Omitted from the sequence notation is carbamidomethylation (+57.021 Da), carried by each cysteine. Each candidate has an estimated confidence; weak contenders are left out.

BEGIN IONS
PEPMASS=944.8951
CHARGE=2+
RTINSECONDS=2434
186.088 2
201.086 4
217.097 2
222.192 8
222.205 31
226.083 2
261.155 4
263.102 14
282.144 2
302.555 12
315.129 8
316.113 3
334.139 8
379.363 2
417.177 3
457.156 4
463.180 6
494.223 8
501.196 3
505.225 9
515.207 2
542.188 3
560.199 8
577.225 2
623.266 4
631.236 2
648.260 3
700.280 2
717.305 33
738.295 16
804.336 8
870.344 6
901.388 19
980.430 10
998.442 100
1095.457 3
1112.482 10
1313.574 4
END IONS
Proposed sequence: FDAENAENPPSPDEDNK
Match confidence: almost certain, 99%
Other possibilities: none found
Modifications: none
Molecular formula: C78H113N21O34
Precursor error: -0.1 ppm
Cleavages seen: 12 of 16
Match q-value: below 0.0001
From protein: Superoxide dismutase (KK1_023133, A0A151T157)
Location: 163-179
Organism: Cajanus cajan
Stretches of unproven order: F1-D2, P12-D13, E14-D15, N16-K17
Fragment ions: 998.442 [y9]; 717.305 [y6]; 901.388 [y8]; 263.102 [b2]; 1112.482 [y10]; 980.430 [y9-H2O]; 505.225 [y4]; 494.223 [int(PPSPD)]; 315.129 [int(AEN)]; 560.199 [b5-NH3]; 804.336 [y7]; 334.139 [b3]; 463.180 [b4]; 201.086 [int(AE)]; 261.155 [y2]; 457.156 [int(PDED)]; 623.266 [int(PPSPDE)]; 648.260 [b6]; 1095.457 [y10-NH3]; 316.113 [int(DAE)]; 631.236 [b6-NH3]; 282.144 [int(PPS)]; 577.225 [b5]; 700.280 [y6-NH3]; 186.088 [int(NA)]

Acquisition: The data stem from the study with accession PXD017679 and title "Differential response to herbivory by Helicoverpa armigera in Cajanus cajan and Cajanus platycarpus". The sample was sourced from Cajanus cajan. Sample conditions: material: leaf. Peptides were generated by digestion with trypsin. Source instrument: Q Exactive HF.